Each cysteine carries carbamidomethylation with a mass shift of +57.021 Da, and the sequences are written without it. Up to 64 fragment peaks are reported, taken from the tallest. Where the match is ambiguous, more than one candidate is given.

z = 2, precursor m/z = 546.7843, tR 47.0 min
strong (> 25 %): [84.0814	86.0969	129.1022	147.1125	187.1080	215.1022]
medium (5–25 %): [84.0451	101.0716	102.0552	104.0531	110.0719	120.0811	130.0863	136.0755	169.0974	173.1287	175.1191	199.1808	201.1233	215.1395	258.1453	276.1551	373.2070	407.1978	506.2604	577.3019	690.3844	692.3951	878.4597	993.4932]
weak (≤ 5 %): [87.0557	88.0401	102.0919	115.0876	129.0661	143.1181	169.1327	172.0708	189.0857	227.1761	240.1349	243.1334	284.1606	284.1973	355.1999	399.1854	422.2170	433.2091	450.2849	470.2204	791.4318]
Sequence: VDSTLAVMEK, 0.99
PTMs: none
Calculated mass: 1091.5533 Da
Mass error: +0.7 ppm
Share of listed intensity explained: 67%
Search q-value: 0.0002
Measured neutral mass: 1091.554 Da
Explained peaks:
84.0451  immonium E-18
84.0814  immonium K-17
86.0969  immonium L/I
88.0401  immonium D
102.0552  immonium E
104.0531  immonium M
129.1022  y1-18
130.0863  y1-17
147.1125  y1
187.1080  a2
189.0857  internal ST
215.1022  b2
215.1395  internal TL
258.1453  y2-18
276.1551  y2
284.1973  internal LAV
373.2070  internal STLA
407.1978  y3
506.2604  y4
577.3019  y5
690.3844  y6
791.4318  y7
878.4597  y8
993.4932  y9

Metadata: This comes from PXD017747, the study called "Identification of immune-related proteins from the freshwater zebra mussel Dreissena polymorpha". Sampled organism(s): Dreissena polymorpha. The enzyme used for digestion was trypsin. The data come from Q Exactive HF.